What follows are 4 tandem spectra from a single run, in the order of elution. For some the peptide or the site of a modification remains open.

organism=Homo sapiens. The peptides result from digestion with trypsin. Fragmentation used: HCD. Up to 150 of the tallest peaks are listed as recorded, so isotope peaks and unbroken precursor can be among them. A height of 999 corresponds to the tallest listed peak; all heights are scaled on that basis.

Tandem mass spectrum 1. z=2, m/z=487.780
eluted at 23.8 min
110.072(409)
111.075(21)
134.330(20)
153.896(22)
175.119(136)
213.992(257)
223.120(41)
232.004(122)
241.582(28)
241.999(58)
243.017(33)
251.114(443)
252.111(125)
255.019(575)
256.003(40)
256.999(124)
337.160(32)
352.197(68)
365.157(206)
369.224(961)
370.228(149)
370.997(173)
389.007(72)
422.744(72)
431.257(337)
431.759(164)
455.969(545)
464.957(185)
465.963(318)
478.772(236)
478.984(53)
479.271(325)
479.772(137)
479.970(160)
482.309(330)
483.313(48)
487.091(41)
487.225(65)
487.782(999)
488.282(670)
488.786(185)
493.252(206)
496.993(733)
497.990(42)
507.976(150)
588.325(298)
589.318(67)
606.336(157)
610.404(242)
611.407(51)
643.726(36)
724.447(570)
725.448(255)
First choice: [Acetyl]-AHNKIPPR
Chance of being right: 99%
Chemical formula: C43H71N15O11
Source protein: mRNA-capping enzyme (RNGTT, O60942)
Protein's organism: Homo sapiens
Observed mass: 973.545 Da
Peak identities: 487.782 -> p++, 369.224 -> y3, 488.282 -> p++ M+1, 724.447 -> y6, 251.114 -> b2, 110.072 -> imm(H), 431.257 -> y7++, 482.309 -> y4, 479.271 -> p-NH3++, 588.325 -> b5-H2O, 725.448 -> y6 M+1, 610.404 -> y5, 478.772 -> p-H2O++, 365.157 -> b3, 493.252 -> b4, 488.786 -> p++ M+2, 431.759 -> y7++ M+1, 606.336 -> b5, 370.228 -> y3 M+1, 479.772 -> p-NH3++ M+1, 175.119 -> y1, 252.111 -> int HN, 422.744 -> y7-NH3++, 352.197 -> b6++, 611.407 -> y5 M+1, 483.313 -> y4 M+1, 223.120 -> a2, 337.160 -> a3, 111.075 -> imm(H) M+1

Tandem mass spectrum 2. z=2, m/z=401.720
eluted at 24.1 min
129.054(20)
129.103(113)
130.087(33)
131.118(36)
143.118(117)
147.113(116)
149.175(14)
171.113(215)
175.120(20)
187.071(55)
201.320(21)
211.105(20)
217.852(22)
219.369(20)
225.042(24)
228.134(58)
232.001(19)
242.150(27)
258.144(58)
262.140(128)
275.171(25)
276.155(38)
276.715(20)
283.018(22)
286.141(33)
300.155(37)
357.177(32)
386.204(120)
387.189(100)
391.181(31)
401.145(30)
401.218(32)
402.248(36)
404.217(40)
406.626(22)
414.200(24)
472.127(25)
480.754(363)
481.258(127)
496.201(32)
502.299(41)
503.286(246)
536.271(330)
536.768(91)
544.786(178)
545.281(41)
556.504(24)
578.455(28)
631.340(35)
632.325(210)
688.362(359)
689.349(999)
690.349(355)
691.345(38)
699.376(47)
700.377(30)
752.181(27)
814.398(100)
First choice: LGEVQQ[Deamidated]K
Chance of being right: 75%
Could also be: LGEVQ[Deamidated]QK 25%
Positional isomers that this scan does not fully resolve.
Source protein: mRNA-capping enzyme (RNGTT, O60942)
Protein's organism: Homo sapiens
Observed mass: 801.425 Da
Peak identities (best match): 689.349 -> y6, 690.349 -> y6 M+1, 503.286 -> y4, 171.113 -> b2, 632.325 -> y5, 386.204 -> y3-H2O, 143.118 -> a2, 147.113 -> y1, 129.103 -> y1-H2O, 387.189 -> y3-NH3, 258.144 -> y2-H2O, 228.134 -> int VQ, 187.071 -> int GE, 404.217 -> y3, 276.155 -> y2, 300.155 -> b3, 130.087 -> y1-NH3, 286.141 -> int GEV, 357.177 -> int EVQ, 414.200 -> int GEVQ

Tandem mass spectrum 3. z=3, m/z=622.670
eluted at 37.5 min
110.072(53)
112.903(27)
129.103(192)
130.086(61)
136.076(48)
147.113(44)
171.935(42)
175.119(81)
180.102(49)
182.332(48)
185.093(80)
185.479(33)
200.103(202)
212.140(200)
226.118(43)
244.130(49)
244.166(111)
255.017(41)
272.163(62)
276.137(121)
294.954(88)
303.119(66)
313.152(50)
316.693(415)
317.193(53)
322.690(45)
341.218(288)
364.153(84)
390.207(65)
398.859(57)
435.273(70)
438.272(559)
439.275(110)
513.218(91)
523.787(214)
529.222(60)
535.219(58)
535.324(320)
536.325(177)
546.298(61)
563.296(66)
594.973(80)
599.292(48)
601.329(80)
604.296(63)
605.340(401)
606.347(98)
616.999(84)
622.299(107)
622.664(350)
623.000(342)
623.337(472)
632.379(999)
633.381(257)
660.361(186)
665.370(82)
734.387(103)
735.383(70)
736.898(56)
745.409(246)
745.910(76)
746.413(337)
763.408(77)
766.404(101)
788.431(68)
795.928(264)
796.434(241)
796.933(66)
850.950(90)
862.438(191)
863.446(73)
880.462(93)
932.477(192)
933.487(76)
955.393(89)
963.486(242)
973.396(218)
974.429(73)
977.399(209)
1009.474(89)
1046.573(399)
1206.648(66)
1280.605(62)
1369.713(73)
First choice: M[Oxidation]KTGLIDKTQEPFSVR
Chance of being right: 90%
Chemical formula: C81H136N22O26S
Source protein: mRNA-capping enzyme (RNGTT, O60942)
Protein's organism: Homo sapiens
Observed mass: 1864.988 Da
Peak identities: 623.337 -> p+++ M+2, 605.340 -> y5, 622.664 -> p+++, 623.000 -> p+++ M+1, 795.928 -> y14++, 745.409 -> y13++, 963.486 -> y8, 796.434 -> y14++ M+1, 212.140 -> b2-CH4SO, 862.438 -> y7, 660.361 -> y11++, 276.137 -> b2, 734.387 -> y6, 606.347 -> y5 M+1, 616.999 -> p-NH3+++, 175.119 -> y1, 601.329 -> p-CH4SO+++, 745.910 -> y13++ M+1, 863.446 -> y7 M+1, 796.933 -> y14++ M+2, 272.163 -> int TGL, 546.298 -> y9++, 736.898 -> y13-NH3++

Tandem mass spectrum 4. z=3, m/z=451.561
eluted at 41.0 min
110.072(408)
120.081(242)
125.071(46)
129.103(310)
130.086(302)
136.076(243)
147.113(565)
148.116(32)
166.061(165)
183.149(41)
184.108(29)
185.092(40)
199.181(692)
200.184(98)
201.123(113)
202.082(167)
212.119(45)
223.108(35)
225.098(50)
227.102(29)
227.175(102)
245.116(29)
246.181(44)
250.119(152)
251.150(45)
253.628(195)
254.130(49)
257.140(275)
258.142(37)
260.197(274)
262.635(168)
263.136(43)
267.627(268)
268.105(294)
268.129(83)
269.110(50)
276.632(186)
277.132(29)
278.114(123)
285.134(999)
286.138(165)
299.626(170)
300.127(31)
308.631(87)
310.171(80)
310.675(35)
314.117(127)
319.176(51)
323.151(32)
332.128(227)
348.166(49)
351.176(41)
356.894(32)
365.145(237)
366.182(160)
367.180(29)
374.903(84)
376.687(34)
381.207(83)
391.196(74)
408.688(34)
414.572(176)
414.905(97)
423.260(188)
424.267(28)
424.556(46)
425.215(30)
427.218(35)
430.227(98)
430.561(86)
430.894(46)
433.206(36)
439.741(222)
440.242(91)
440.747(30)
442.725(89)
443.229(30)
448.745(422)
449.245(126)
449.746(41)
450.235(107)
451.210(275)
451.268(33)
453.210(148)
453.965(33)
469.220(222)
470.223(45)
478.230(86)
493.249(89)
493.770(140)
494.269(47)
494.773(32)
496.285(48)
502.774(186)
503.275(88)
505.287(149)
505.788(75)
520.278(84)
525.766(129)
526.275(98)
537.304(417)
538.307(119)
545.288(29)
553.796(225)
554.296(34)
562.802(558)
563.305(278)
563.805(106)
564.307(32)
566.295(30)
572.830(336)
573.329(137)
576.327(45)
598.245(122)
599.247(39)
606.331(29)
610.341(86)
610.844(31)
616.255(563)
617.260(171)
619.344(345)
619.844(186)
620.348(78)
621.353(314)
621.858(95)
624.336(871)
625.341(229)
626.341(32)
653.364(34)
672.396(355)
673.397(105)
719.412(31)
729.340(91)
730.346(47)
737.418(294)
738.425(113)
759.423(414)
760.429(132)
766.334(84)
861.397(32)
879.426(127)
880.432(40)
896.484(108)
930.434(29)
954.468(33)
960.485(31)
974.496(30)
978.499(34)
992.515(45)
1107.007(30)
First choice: FHPSM[Oxidation]LSNYLK
Chance of being right: 99%
Chemical formula: C62H93N15O17S
Source protein: mRNA-capping enzyme (RNGTT, O60942)
Protein's organism: Homo sapiens
Observed mass: 1351.661 Da
Peak identities: 285.134 -> b2, 624.336 -> y5, 147.113 -> y1, 616.255 -> b5, 537.304 -> y4, 110.072 -> imm(H), 129.103 -> y1-H2O, 130.086 -> y1-NH3, 737.418 -> y6, 257.140 -> a2, 260.197 -> y2, 136.076 -> imm(Y), 120.081 -> imm(F), 365.145 -> int SNY, 625.341 -> y5 M+1, 332.128 -> int PSM[Oxidation], 469.220 -> b4, 423.260 -> y3, 617.260 -> b5 M+1, 299.626 -> b5-H2O++, 202.082 -> int SN, 286.138 -> b2 M+1, 250.119 -> int NY-CO, 525.766 -> y9-H2O++, 314.117 -> int PSM[Oxidation]-H2O, 278.114 -> int NY, 598.245 -> b5-H2O, 538.307 -> y4 M+1, 738.425 -> y6 M+1, 201.123 -> int LS, 430.227 -> p-CH4SO+++, 729.340 -> b6, 308.631 -> b5++, 430.561 -> p-CH4SO+++ M+1, 478.230 -> int LSNY, 520.278 -> y4-NH3, 391.196 -> int NYL, 730.346 -> b6 M+1, 430.894 -> p-CH4SO+++ M+2, 470.223 -> b4 M+1, 185.092 -> int PS, 599.247 -> b5-H2O M+1, 258.142 -> a2 M+1, 408.688 -> b7++, 954.468 -> y8-NH3, 148.116 -> y1 M+1, 626.341 -> y5 M+2, 300.127 -> b5-H2O++ M+1, 719.412 -> y6-H2O, 606.331 -> y5-H2O, 424.267 -> y3 M+1